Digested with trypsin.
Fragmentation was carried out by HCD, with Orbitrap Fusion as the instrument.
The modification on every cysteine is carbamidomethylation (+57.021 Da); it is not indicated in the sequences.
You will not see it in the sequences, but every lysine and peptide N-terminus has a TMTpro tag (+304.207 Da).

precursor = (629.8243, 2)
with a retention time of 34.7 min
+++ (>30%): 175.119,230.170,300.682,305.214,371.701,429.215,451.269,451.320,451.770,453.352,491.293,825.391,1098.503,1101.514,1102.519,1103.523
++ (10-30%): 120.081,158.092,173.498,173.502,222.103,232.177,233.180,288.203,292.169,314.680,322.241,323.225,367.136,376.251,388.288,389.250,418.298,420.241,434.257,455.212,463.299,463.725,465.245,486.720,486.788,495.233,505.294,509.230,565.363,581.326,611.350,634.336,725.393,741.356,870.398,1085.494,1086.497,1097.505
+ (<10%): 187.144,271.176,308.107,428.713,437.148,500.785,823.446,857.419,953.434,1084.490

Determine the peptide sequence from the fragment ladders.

Precursor (2+) at m/z 629.8243: neutral mass 1257.634 Da.

y series | from C-terminus | start H2O + H+ (19.018):
y1 175.119: +156.101 = R
y2 288.203: +113.084 = L/I
y3 389.250: +101.047 = T
y? 825.391: +436.141 = a gap (residues unknown)
Last y -> MH+ (whole peptide): 433.25 = E with the terminal +304.21

Reading from the N-terminal end, the b series starts at a proton (1.007):
b1 434.257: +433.250 = E with the terminal +304.21
b2 581.326: +147.069 = F
b3 741.356: +160.030 = C(+57.02)
b4 870.398: +129.042 = E
What remains between the final b ion and the whole peptide (MH+, less water)? 370.23 = a gap (residues unknown)

The peptide in the match is EFCETLR, at 1257.635 Da by calculation. The ladders do not distinguish L from I.

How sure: 99%
Fragment ions: [(120.081, "imm. F"), (158.092, "y1-NH3"), (175.119, "y1"), (271.176, "y2-NH3"), (288.203, "y2"), (305.214, "whole tag"), (389.250, "y3"), (434.257, "b1"), (581.326, "b2"), (741.356, "b3"), (825.391, "y6"), (870.398, "b4"), (953.434, "b5-H2O")]